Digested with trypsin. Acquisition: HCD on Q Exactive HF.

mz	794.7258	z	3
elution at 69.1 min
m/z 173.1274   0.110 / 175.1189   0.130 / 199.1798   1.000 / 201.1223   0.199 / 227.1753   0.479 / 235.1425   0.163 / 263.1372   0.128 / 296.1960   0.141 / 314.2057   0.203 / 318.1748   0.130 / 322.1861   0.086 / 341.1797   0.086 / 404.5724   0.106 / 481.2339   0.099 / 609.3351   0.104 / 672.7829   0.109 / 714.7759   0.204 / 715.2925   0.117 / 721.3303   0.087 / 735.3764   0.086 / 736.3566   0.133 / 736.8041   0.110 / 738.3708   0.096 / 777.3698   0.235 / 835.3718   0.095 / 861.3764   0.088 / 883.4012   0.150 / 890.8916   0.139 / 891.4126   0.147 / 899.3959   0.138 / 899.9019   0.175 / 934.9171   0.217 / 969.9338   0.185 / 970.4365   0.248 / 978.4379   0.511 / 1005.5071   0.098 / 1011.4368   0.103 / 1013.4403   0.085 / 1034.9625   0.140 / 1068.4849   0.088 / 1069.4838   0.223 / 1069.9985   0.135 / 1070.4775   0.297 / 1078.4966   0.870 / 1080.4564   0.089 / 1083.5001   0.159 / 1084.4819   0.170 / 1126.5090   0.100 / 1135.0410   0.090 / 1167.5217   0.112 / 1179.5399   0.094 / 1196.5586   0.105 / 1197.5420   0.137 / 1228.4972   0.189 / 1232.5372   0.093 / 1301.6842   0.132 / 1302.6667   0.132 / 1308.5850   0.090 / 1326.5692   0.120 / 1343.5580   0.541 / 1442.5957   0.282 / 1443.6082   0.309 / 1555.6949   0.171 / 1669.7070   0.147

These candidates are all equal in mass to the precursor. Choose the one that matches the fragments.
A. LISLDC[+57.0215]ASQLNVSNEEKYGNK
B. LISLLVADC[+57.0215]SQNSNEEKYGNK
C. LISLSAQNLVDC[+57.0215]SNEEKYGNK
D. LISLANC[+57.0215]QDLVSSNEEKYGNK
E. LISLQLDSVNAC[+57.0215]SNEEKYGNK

Answer: C
Count of matched b and y ions: 10 for A, 10 for B, 16 for C, 10 for D and 10 for E.

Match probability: 99%
What each peak is: 199.1798: a2+, 1078.4966: y19++, 1343.5580: y11+, 978.4379: y17++, 227.1753: b2+, 1443.6082: y12+ isotope, 1442.5957: y12+, 970.4365: y17-NH3++ isotope, 1069.4838: y19-H2O++, 934.9171: y16++, 314.2057: b3+, 201.1223: int. IS, 1228.4972: y10+, 969.9338: y17-NH3++, 899.9019: y15++ isotope, 1555.6949: y13+, 1669.7070: y14+, 296.1960: b3-H2O+, 1034.9625: y18++, 890.8916: y15-NH3++, 899.3959: y15++, 1069.9985: y19-NH3++, 318.1748: y3+, 173.1274: int. IS-CO, 609.3351: y5+, 1126.5090: y20-NH3++, 481.2339: y4+, 738.3708: y6+, 835.3718: y14++, 1135.0410: y20++, 1068.4849: y9+